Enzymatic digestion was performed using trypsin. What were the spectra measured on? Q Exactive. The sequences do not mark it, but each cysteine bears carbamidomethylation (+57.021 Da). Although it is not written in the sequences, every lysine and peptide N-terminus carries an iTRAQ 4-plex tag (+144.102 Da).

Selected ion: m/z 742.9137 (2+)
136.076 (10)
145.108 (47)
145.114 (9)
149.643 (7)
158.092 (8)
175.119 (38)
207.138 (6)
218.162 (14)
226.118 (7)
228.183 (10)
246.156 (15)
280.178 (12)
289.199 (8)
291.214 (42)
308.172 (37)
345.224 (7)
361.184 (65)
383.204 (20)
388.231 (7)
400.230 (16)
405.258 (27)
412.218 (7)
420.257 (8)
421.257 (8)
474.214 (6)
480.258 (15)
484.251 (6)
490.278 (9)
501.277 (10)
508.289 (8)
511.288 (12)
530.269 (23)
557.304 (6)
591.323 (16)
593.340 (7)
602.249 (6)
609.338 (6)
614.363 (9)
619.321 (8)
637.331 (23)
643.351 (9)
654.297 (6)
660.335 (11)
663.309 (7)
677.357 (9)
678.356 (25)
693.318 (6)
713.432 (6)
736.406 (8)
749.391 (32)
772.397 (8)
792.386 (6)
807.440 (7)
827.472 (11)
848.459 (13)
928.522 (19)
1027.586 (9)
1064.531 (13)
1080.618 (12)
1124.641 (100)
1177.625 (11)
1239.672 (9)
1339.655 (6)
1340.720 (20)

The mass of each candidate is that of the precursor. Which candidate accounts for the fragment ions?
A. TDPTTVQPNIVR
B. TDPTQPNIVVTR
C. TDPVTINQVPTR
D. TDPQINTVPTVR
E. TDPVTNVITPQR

E, sequence TDPVTNVITPQR.

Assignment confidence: 0.99
Fragment ions: 175.12 y1, 400.23 y3, 501.28 y4, 614.36 y5, 713.43 y6, 827.47 y7, 928.52 y8, 1027.59 y9, 1124.64 y10, 1239.67 y11, 246.16 b1, 361.18 b2, 557.30 b4, 772.40 b6, 158.09 y1-NH3, 383.20 y3-NH3, 484.25 y4-NH3, 218.16 a1, 412.22 int. PVTN, 511.29 int. PVTNV, 145.11 intact tag